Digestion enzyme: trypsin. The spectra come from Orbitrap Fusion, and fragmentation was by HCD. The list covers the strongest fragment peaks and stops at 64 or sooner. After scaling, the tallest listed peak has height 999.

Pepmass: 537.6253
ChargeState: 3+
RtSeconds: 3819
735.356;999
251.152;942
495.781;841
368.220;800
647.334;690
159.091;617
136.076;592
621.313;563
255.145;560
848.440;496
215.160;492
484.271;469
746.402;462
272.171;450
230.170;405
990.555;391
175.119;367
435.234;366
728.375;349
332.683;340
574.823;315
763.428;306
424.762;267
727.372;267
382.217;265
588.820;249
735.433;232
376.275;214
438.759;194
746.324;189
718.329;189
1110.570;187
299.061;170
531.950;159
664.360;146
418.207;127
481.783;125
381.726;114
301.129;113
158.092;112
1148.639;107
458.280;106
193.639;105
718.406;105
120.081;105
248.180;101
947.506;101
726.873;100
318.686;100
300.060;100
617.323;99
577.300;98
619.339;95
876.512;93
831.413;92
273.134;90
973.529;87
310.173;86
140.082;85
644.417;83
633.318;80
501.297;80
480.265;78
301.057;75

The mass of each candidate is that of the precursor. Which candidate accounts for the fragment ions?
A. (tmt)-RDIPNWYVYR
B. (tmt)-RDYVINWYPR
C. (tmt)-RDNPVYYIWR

B ((tmt)-RDYVINWYPR). b and y ions with a match: 5 for A, 20 for B and 5 for C.

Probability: 99%
Ions assigned:
- 175.119: y1
- 272.171: y2
- 435.234: y3
- 621.313: y4
- 735.356: y5
- 848.440: y6
- 947.506: y7
- 1110.570: y8
- 193.639: b1²⁺
- 501.297: b2
- 251.152: b2²⁺
- 664.360: b3
- 332.683: b3²⁺
- 763.428: b4
- 382.217: b4²⁺
- 876.512: b5
- 438.759: b5²⁺
- 990.555: b6
- 495.781: b6²⁺
- 588.820: b7²⁺
- 158.092: y1-NH3
- 255.145: y2-NH3
- 418.207: y3-NH3
- 718.329: y5-NH3
- 831.413: y6-NH3
- 484.271: b2-NH3
- 647.334: b3-NH3
- 746.402: b4-NH3
- 973.529: b6-NH3
- 735.433: a4
- 531.950: precursor-NH3³⁺
- 273.134: int NW-CO
- 301.129: int NW
- 136.076: immonium Y
- 159.091: immonium W
- 230.170: whole tag